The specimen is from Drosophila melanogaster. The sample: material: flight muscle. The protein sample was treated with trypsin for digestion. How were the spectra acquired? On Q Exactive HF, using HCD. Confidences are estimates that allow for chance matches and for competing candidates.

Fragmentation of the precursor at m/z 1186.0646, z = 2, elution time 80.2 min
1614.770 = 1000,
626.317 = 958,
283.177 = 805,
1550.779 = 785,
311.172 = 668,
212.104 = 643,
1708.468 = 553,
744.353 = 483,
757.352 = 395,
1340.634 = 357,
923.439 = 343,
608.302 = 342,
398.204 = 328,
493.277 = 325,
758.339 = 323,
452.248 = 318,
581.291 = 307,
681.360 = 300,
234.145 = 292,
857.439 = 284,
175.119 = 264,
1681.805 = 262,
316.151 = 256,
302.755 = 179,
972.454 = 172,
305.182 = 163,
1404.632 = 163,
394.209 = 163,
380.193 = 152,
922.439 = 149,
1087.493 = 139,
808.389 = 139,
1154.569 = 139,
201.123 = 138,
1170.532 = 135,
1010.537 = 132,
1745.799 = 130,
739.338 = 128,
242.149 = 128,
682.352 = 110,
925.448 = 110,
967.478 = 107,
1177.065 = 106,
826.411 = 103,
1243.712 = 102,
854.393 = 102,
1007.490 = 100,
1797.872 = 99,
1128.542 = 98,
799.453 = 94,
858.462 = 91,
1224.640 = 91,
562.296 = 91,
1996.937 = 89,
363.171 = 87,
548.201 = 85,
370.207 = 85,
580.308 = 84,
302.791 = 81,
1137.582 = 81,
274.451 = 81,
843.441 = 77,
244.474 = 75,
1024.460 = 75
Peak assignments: 234.15 (y2) | 305.18 (y3) | 452.25 (y4) | 581.29 (y5) | 744.35 (y6) | 857.44 (y7) | 972.45 (y8) | 1087.49 (y9) | 1404.63 (y12) | 1614.77 (y14) | 1745.80 (y15) | 212.10 (b3) | 311.17 (b4) | 398.20 (b5) | 626.32 (b7) | 757.35 (b8) | 854.39 (b9) | 967.48 (b10) | 1137.58 (b12) | 1170.53 (y10-CH4SO) | 1340.63 (y12-CH4SO) | 1550.78 (y14-CH4SO) | 1681.81 (y15-CH4SO) | 1128.54 (y21-H2O^2) | 380.19 (b5-H2O) | 493.28 (b6-H2O) | 608.30 (b7-H2O) | 739.34 (b8-H2O) | 283.18 (a4) | 370.21 (a5) | 826.41 (a9) | 1177.07 (p-H2O^2) | 201.12 (int. SL) | 316.15 (int. SLD)
Ranking:
- PGGVSLDMPLGLM[Oxidation]DDIYEFASK | 0.99
Mods: oxidation on M13; Monoisotopic mass: 2370.1123 Da; Mass error: +1.0 ppm; Intensity explained: 71%; Bond coverage: 16 of 21; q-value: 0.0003; From protein: Complex I-49kD (ND-49, Q9V4E0); Protein positions: 234-255; Organism: Drosophila melanogaster; Neutral mass: 2370.115 Da